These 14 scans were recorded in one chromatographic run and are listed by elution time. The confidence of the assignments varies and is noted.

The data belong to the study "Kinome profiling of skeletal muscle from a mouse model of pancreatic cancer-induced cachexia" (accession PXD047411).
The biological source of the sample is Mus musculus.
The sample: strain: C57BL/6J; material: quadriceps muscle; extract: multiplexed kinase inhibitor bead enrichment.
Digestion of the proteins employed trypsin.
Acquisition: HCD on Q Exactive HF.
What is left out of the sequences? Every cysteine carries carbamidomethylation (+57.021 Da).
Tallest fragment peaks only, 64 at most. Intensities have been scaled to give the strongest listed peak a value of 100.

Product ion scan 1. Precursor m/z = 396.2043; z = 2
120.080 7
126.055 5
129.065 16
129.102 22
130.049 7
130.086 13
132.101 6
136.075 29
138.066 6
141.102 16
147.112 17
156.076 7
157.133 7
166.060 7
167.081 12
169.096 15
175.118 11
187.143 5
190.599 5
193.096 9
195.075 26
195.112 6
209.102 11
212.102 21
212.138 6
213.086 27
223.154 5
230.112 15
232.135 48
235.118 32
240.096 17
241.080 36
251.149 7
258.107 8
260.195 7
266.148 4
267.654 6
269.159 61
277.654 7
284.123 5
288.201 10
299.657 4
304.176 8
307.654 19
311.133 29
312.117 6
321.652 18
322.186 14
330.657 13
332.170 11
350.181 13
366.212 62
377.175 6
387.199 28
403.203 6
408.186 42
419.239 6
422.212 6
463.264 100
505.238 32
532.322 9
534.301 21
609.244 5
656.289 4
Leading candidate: QEAPPHI 0.99
Modified residues: none
Labelled peaks: 132.101 y1; 141.102 internal AP-CO; 169.096 internal AP; 195.112 internal PP; 230.112 a2; 232.135 y4++; 235.118 internal PH; 240.096 b2-H2O; 241.080 b2-NH3; 251.149 y2-H2O; 258.107 b2; 266.148 internal APP; 267.654 y5++; 269.159 y2; 311.133 b3-H2O; 312.117 b3-NH3; 321.652 b6-H2O++; 330.657 b6++; 332.170 internal PPH; 366.212 y3; 387.199 precursor-H2O++; 408.186 b4-H2O; 463.264 y4; 505.238 b5-H2O; 534.301 y5

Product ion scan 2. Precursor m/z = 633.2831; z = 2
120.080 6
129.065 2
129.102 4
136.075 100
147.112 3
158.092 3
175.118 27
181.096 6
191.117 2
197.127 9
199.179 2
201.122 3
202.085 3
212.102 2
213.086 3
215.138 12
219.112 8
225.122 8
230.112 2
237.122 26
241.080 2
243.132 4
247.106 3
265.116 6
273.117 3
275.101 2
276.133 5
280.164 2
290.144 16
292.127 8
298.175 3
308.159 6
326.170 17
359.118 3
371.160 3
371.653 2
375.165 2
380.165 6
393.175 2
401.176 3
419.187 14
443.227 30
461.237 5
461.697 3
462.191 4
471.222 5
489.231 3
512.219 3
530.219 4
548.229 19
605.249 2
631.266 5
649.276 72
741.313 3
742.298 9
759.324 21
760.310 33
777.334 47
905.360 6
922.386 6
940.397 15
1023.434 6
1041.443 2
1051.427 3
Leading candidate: ELT(-18.01)YQTEEDR 0.85 / other 0.15
Modified residues: dehydration on T3
Labelled peaks: 136.075 Imm-Y; 158.092 y1-NH3; 175.118 y1; 197.127 internal LT(-18.01); 212.102 internal QT-H2O; 215.138 a2; 219.112 internal T(-18.01)Y-CO; 225.122 b2-H2O; 230.112 internal QT; 243.132 b2; 247.106 internal T(-18.01)Y; 273.117 y2-NH3; 290.144 y2; 292.127 internal YQ; 298.175 a3; 308.159 b3-H2O; 326.170 b3; 375.165 internal T(-18.01)YQ; 380.165 y6-H2O++; 393.175 internal YQT; 401.176 y3-H2O; 419.187 y3; 461.237 a4; 461.697 y7-H2O++; 462.191 y7-NH3++; 471.222 b4-H2O; 489.231 b4; 512.219 y8++; 530.219 y4-H2O; 548.229 y4; 631.266 y5-H2O; 649.276 y5; 759.324 y6-H2O; 760.310 y6-NH3; 777.334 y6; 922.386 y7-H2O; 940.397 y7; 1023.434 y8

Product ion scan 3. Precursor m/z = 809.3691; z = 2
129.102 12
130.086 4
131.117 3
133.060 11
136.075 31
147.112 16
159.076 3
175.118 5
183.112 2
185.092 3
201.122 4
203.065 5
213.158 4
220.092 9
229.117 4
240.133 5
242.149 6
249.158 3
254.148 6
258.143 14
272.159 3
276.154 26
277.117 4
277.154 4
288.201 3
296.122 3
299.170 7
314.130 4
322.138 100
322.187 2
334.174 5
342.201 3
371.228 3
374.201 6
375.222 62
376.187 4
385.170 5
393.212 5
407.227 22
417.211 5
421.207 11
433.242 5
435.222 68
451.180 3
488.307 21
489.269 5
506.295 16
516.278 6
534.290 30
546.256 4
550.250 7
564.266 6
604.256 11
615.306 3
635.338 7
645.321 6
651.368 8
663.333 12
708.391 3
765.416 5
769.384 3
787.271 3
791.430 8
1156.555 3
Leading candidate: VTAVNAAGNSEPSEASN 0.75 / other 0.25
Labelled peaks: 133.060 y1; 183.112 b2-H2O; 201.122 b2; 203.065 y2-NH3; 220.092 y2; 254.148 b3-H2O; 272.159 b3; 371.228 b4; 604.256 y6

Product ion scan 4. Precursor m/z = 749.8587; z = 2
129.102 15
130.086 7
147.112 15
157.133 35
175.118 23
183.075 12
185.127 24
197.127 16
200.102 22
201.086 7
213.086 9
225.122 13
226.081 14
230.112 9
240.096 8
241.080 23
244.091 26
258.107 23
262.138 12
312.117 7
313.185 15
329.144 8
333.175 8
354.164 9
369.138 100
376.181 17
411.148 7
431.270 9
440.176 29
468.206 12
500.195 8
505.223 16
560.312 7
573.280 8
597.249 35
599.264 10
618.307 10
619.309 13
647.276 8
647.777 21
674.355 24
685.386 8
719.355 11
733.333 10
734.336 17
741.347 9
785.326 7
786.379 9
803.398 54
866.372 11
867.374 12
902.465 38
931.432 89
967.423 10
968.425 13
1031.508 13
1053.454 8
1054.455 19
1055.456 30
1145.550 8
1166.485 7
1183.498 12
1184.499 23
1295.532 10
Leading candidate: E(-18.01)LENEVENEQKR 0.55 / ELE(-18.01)NEVENEQKR 0.35
Labelled peaks for the leading candidate: 175.118 y1; 197.127 a2; 225.122 b2; 354.164 b3; 431.270 y3; 468.206 b4; 560.312 y4; 573.280 y9++; 597.249 b5; 674.355 y5; 741.347 precursor-NH3++; 803.398 y6; 902.465 y7; 1031.508 y8; 1145.550 y9

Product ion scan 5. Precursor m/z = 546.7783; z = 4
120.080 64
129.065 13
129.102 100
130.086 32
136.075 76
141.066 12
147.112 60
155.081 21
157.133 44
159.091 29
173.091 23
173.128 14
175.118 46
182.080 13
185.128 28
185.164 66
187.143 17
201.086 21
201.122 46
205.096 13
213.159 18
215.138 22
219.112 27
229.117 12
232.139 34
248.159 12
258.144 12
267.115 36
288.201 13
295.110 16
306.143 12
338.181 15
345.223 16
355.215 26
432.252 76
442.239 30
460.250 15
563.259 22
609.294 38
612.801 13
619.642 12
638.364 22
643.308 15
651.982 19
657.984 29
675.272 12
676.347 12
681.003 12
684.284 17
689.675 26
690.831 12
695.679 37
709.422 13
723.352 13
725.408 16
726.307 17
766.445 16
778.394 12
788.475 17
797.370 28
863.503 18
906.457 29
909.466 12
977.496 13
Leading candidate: VLDRPGPPEGPVQVTGVTAEK and a calcium ion in place of two protons (+37.947 Da), position not fixed by the fragments 0.40 / other 0.60
Labelled peaks: 129.102 y1-H2O; 130.086 y1-NH3; 147.112 y1; 185.164 a2; 213.159 b2; 258.144 y2-H2O; 619.642 y18+++; 638.364 b6; 657.984 y19+++; 690.831 b13++; 695.679 y20+++

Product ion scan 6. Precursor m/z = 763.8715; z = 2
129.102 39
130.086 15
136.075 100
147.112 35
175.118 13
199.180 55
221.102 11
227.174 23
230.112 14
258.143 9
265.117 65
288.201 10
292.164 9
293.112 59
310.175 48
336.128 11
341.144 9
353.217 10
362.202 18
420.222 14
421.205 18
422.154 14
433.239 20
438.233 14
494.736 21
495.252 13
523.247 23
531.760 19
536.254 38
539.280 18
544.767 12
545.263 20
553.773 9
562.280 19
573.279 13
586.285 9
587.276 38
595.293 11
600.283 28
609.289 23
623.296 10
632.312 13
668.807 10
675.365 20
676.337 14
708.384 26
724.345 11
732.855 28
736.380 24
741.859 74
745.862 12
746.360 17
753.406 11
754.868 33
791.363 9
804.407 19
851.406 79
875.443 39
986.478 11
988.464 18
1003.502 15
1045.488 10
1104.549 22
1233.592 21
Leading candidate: LLGSIDIDHTQYK with an aluminium ion in place of three protons (+23.958 Da) (unlocalised) 0.90
Labelled peaks: 129.102 y1-H2O; 130.086 y1-NH3; 136.075 Imm-Y; 147.112 y1; 199.180 a2; 227.174 b2; 230.112 internal TQ; 258.143 internal LGS; 292.164 y2-H2O; 310.175 y2; 353.217 b4-H2O; 420.222 y3-H2O; 421.205 y3-NH3; 438.233 y3; 494.736 b9++; 536.254 b10-H2O++; 539.280 y4; 545.263 b10++; 600.283 b11-H2O++; 609.289 b11++; 623.296 b6; 676.337 y5; 708.384 a7; 736.380 b7; 754.868 precursor-H2O++; 791.363 y6; 851.406 b8; 988.464 b9

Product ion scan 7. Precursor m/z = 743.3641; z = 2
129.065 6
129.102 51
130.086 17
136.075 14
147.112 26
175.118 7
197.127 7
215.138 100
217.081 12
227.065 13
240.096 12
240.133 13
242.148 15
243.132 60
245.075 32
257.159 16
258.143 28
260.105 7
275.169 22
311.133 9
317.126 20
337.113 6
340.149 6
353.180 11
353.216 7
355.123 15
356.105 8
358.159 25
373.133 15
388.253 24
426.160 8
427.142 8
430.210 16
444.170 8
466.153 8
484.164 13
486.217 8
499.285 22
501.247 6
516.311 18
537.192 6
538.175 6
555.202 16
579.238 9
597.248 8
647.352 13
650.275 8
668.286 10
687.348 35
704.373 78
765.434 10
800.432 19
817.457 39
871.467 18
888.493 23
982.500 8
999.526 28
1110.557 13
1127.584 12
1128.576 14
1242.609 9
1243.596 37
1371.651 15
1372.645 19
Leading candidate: IEDEQ(-17.03)ALGMQLQK 0.55 / other 0.45
Labelled peaks: 129.102 y1-H2O; 130.086 y1-NH3; 147.112 y1; 215.138 a2; 217.081 internal ED-CO; 227.065 internal ED-H2O; 242.148 internal QL; 243.132 b2; 245.075 internal ED; 257.159 y2-H2O; 258.143 y2-NH3; 260.105 internal MQ; 275.169 y2; 317.126 internal GMQ; 340.149 b3-H2O; 353.180 internal Q(-17.03)ALG; 356.105 internal DEQ(-17.03); 358.159 b3; 388.253 y3; 427.142 internal DEQ(-17.03)A; 430.210 internal LGMQ; 499.285 y4-NH3; 501.247 internal MQLQ; 516.311 y4; 647.352 y5; 687.348 y6-NH3; 704.373 y6; 800.432 y7-NH3; 817.457 y7; 871.467 y8-NH3; 888.493 y8; 982.500 y9-NH3; 999.526 y9; 1110.557 y10-H2O; 1128.576 y10; 1243.596 y11; 1372.645 y12

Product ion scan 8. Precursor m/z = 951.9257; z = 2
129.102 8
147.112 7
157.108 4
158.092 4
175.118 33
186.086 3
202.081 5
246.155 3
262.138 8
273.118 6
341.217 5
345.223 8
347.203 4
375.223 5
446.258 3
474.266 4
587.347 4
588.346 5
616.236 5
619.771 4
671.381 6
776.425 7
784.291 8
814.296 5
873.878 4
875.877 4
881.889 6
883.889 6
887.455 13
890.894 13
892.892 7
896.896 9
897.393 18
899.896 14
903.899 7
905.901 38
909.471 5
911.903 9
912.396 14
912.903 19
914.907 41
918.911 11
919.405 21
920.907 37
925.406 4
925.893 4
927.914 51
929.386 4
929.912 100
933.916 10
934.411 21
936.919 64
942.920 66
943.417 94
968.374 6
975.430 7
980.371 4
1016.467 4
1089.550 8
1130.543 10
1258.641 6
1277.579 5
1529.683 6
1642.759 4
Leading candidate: NAAGVFSEPSESTGAITAR + a calcium ion in place of two protons (+37.947 Da) (site open) 0.40 / other 0.60
Labelled peaks: 157.108 y1-H2O; 158.092 a2; 175.118 y1; 186.086 b2; 246.155 y2; 347.203 y3; 588.346 y6; 619.771 y12-H2O++; 671.381 y7-H2O; 776.425 y8; 814.296 b8; 887.455 y9-H2O; 942.920 precursor-H2O++; 943.417 precursor-NH3++; 980.371 b10-H2O; 1089.550 y11

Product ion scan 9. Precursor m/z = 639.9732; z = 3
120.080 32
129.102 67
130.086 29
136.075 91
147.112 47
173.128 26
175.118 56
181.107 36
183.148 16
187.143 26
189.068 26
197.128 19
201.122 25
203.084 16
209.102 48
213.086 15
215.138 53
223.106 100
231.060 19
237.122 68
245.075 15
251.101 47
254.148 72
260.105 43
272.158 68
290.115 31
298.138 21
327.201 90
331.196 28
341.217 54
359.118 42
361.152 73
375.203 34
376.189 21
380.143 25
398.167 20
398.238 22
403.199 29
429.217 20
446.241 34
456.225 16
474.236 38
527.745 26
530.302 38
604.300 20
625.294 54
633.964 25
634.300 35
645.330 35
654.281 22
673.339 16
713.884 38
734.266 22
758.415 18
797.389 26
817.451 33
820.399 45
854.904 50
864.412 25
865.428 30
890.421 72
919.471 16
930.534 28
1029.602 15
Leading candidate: STVTLAWEKPLYDGGSR + a potassium ion in place of a proton (+37.956 Da) (site open) 0.35 / other 0.65
Labelled peaks: 136.075 Imm-Y; 175.118 y1; 376.189 y4; 527.745 b9++; 633.964 precursor-H2O+++; 634.300 precursor-NH3+++; 654.281 y6; 864.412 y8; 865.428 y15++

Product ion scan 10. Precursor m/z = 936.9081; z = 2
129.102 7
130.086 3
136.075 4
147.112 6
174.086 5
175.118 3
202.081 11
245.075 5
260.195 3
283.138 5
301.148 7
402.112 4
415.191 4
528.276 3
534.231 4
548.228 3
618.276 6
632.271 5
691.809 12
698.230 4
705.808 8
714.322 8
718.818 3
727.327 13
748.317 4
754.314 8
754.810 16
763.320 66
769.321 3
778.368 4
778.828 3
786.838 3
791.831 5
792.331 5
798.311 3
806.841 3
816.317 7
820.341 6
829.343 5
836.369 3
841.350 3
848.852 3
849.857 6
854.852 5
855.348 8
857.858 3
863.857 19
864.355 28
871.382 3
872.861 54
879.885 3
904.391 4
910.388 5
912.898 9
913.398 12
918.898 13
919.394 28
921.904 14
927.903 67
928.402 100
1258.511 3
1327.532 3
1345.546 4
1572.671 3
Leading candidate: NSVNLSWQQPAFDGGSK with a calcium ion in place of two protons (+37.947 Da); the site is not settled 0.75 / other 0.25
Labelled peaks: 129.102 y1-H2O; 130.086 y1-NH3; 147.112 y1; 174.086 a2; 202.081 b2; 283.138 b3-H2O; 301.148 b3; 415.191 b4; 528.276 b5; 786.838 y14++; 798.311 y8-H2O; 816.317 y8; 836.369 y15++; 871.382 y16-NH3++; 879.885 y16++; 927.903 precursor-H2O++; 928.402 precursor-NH3++; 1258.511 y11; 1327.532 y12-H2O; 1345.546 y12; 1572.671 y14

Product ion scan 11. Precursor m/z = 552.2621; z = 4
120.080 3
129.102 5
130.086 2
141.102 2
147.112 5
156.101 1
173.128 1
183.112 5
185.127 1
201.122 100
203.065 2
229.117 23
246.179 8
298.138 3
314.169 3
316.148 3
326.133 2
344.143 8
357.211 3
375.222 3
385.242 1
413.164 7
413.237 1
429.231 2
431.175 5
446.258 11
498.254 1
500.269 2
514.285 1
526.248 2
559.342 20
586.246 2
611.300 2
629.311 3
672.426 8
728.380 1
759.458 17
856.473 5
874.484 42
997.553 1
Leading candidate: unidentified

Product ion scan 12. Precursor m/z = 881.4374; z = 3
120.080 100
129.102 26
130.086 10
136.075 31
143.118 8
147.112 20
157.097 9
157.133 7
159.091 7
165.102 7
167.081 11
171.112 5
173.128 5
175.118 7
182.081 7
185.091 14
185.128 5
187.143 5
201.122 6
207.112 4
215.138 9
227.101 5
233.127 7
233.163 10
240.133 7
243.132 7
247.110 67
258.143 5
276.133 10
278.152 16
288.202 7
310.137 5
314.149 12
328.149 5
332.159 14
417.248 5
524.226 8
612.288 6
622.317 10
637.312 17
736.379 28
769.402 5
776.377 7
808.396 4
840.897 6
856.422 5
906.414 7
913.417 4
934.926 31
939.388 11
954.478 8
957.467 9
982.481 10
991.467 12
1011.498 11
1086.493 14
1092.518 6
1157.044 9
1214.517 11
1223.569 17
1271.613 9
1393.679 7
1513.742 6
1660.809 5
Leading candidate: VSAINHFGQGPYLEFPGTMHLVPM 0.90
Modified residues: none
Labelled peaks: 120.080 Imm-F; 136.075 Imm-Y; 240.133 b3-H2O; 247.110 y2; 258.143 b3; 524.226 internal PGTMH; 637.312 internal PGTMHL; 769.402 b7; 954.478 b9; 982.481 y9; 1011.498 b10; 1092.518 b20++; 1271.613 b12; 1513.742 b14; 1660.809 b15

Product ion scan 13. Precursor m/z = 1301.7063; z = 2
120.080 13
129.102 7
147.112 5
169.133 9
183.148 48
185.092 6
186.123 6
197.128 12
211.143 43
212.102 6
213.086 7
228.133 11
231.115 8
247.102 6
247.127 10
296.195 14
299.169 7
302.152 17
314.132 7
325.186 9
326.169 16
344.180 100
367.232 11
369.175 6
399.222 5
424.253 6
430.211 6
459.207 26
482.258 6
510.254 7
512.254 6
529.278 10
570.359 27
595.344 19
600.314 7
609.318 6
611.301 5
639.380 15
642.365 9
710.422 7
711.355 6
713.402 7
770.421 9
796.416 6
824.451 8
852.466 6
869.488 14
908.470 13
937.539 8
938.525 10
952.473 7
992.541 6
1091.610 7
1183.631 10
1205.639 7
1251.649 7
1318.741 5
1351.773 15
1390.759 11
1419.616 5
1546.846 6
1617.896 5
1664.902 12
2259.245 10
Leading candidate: VMAINLAGVGKPSLPSEPVVALDPID 0.90
Modified residues: none
Labelled peaks: 228.133 internal AGV; 231.115 b2; 247.127 y2; 296.195 internal PVV; 299.169 internal AIN; 302.152 b3; 314.132 internal PSE; 326.169 y3-H2O; 344.180 y3; 367.232 internal PVVA; 399.222 internal VALD; 430.211 internal MAIN; 459.207 y4; 482.258 internal PSLPS; 510.254 internal PSEPV; 512.254 b5-NH3; 529.278 b5; 595.344 internal PVVALD; 609.318 internal PSEPVV; 611.301 internal PSLPSE; 642.365 b6; 713.402 b7; 770.421 b8; 852.466 b9-NH3; 869.488 b9; 938.525 y9; 1251.649 y12; 1351.773 b14; 1664.902 b17; 2259.245 b23

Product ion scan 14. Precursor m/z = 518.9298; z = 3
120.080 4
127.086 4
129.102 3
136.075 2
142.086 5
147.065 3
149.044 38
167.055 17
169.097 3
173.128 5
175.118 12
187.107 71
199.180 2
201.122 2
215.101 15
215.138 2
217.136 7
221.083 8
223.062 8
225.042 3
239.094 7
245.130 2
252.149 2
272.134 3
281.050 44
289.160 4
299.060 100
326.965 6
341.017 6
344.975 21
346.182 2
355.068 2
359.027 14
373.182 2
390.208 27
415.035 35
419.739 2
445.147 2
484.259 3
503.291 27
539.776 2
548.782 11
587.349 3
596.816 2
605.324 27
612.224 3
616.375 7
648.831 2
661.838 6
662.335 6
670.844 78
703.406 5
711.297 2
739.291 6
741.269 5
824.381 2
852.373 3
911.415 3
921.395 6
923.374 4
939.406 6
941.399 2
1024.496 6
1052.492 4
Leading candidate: DVMLEELSLLTNR plus a sodium ion in place of a proton (+21.982 Da), site not determined 0.90
Labelled peaks: 173.128 internal LS-CO; 175.118 y1; 187.107 a2; 201.122 internal LS; 215.101 b2; 215.138 internal LT; 217.136 internal ML-CO; 245.130 internal ML; 252.149 y4++; 272.134 y2-NH3; 289.160 y2; 373.182 y3-NH3; 390.208 y3; 503.291 y4; 539.776 y9-H2O++; 548.782 y9++; 596.816 y10-NH3++; 605.324 y10++; 616.375 y5; 661.838 y11-H2O++; 662.335 y11-NH3++; 670.844 y11++; 703.406 y6; 711.297 a6; 739.291 b6; 824.381 a7; 852.373 b7; 911.415 a8; 921.395 b8-H2O; 939.406 b8; 1024.496 a9; 1052.492 b9